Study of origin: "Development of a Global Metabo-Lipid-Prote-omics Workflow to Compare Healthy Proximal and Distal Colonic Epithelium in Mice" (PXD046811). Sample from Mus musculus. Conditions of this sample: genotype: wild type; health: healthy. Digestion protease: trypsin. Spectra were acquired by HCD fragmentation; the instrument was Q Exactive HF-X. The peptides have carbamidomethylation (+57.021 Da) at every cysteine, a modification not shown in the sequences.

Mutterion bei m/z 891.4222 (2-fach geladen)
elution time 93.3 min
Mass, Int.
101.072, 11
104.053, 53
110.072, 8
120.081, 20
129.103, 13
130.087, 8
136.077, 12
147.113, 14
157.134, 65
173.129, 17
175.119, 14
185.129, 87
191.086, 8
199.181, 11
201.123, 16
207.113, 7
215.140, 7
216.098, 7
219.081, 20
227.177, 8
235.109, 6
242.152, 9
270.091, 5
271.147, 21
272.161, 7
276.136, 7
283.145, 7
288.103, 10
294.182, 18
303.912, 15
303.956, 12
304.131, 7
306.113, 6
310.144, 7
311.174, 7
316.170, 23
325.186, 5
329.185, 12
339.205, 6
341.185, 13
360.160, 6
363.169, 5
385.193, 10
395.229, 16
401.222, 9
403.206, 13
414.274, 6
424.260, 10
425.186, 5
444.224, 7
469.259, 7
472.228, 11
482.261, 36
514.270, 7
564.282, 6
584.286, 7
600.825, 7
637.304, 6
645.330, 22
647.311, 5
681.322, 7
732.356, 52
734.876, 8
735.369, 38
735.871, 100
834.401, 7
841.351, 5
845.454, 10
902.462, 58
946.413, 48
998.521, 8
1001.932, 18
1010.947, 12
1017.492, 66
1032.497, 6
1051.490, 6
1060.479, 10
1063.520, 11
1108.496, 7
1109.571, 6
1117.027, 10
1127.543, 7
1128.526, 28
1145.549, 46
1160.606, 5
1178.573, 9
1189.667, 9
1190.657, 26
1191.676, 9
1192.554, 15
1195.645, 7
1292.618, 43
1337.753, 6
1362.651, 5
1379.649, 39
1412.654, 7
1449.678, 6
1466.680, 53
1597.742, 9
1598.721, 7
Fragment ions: 147.113 (y1 +K) | 294.182 (y2 +F) | 395.229 (y3 +T) | 482.261 (y4 +S) | 645.330 (y5 +Y) | 732.356 (y6 +S) | 902.462 (y8 +GL) | 1017.492 (y9 +D) | 1145.549 (y10 +Q) | 1292.618 (y11 +F) | 1379.649 (y12 +S) | 1466.680 (y13 +S) | 185.129 (b2 +AL) | 316.170 (b3 +M) | 403.206 (b4 +S) | 637.304 (b6 +SF) | 129.103 (y1-H2O) | 130.087 (y1-NH3) | 1127.543 (y10-H2O) | 1128.526 (y10-NH3) | 681.322 (y12-H2O^2) | 385.193 (b4-H2O) | 472.228 (b5-H2O) | 157.134 (a2) | 191.086 (internal MS-CO) | 207.113 (internal SF-CO) | 219.081 (internal MS) | 235.109 (internal SF) | 276.136 (internal FQ) | 288.103 (internal MSS-H2O) | 306.113 (internal MSS) | 363.169 (internal SFQ) | 101.072 (immonium Q) | 104.053 (immonium M) | 120.081 (immonium F) | 136.077 (immonium Y)
Hits: {"ALMSSFQDGLSYSTFK": 0.99}
Mods: none | Chemical formula: C80H120N18O26S | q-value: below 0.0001 | From protein: Apoptosis facilitator Bcl-2-like protein 14 (Bcl2l14, Q9CPT0) | Residues: 233-248 | Neutral mass: 1780.830 Da
Probably co-isolated: TVAGIIVEPIQSEGGDNHASDDFFR/3 at m/z 892.10, with 175.119 (y1) | 201.123 (b2) | 272.161 (b3) | 329.185 (b4) | 469.259 (y3) | 584.286 (y4)